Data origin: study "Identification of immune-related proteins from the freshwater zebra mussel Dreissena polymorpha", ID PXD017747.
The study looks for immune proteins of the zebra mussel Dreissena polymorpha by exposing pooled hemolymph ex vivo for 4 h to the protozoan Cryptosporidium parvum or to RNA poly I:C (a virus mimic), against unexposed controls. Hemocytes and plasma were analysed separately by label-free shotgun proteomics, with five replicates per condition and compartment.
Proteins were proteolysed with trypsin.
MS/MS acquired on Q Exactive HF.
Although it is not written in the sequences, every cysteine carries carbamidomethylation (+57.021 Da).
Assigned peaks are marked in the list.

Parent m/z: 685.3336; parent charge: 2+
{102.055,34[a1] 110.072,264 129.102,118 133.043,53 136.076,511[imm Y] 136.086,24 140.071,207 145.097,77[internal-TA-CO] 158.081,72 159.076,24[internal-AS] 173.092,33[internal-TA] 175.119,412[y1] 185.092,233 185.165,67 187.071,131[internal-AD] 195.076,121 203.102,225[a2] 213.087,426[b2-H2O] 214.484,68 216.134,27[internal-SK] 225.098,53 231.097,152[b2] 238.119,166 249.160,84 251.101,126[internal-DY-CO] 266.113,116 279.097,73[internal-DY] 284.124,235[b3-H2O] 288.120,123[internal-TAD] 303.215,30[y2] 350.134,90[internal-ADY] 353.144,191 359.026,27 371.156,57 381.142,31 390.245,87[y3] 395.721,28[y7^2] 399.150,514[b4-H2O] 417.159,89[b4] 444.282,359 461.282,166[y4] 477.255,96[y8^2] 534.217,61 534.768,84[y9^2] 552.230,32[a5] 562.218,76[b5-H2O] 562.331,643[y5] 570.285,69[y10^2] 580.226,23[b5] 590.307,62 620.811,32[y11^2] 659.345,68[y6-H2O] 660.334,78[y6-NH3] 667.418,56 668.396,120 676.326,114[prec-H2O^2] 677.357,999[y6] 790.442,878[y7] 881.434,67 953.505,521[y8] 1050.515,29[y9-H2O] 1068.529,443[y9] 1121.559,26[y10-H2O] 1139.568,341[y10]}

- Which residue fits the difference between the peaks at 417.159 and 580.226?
  The gap equals 163.067 and corresponds to tyrosine (Y), which has a residue mass of 163.063.

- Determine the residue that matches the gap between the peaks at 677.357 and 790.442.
  The difference is 113.085, which corresponds to leucine or isoleucine (L/I), residue mass 113.084.

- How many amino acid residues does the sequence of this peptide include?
  12 amino acid residues.

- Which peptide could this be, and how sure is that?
  Q[Deamidated]TADYLDTASKR, probability 99%

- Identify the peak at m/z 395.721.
  The ion observed at m/z 395.721 is y7^2. It represents the last 7 residues (LDTASKR), charge 2+.

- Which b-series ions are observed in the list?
  b2, b4 and b5.